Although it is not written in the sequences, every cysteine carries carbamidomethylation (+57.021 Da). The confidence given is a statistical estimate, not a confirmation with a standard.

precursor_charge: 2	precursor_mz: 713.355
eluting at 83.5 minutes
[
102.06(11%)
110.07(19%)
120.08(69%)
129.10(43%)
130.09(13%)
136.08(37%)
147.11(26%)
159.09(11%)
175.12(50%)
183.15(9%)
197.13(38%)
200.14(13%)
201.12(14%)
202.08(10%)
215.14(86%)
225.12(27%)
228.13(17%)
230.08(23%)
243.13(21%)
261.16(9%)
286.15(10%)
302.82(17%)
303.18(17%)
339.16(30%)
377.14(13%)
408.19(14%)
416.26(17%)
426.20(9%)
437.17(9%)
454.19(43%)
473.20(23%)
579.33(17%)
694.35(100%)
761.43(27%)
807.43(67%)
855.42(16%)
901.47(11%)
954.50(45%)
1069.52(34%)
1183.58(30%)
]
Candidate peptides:
  ELNDFIS[+27.9949]YLQR - probable
PTMs: formylation on S7
Monoisotopic mass: 1424.6936 Da
Bond coverage: 9 of 10
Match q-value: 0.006
Organism: Mus musculus
Order taken from the database: E1-L2
Interpreted peaks:
ion	m/z
a1	102.06
imm F	120.08
imm Y	136.08
y1	175.12
internal-LN-CO	200.14
internal-ND-CO	202.08
a2	215.14
b2-H2O	225.12
internal-LN	228.13
internal-ND	230.08
b2	243.13
internal-FI	261.16
y2-NH3	286.15
y2	303.18
b3-H2O	339.16
internal-NDF	377.14
y3	416.26
b4-H2O	454.19
y4	579.33
y5	694.35
y6	807.43
y7	954.50
y8	1069.52
y9	1183.58

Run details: Species of origin: Mus musculus. Sample conditions: strain: C57BL/6; material: jejunum enterocytes. enzyme=trypsin. Precursors were fragmented using HCD.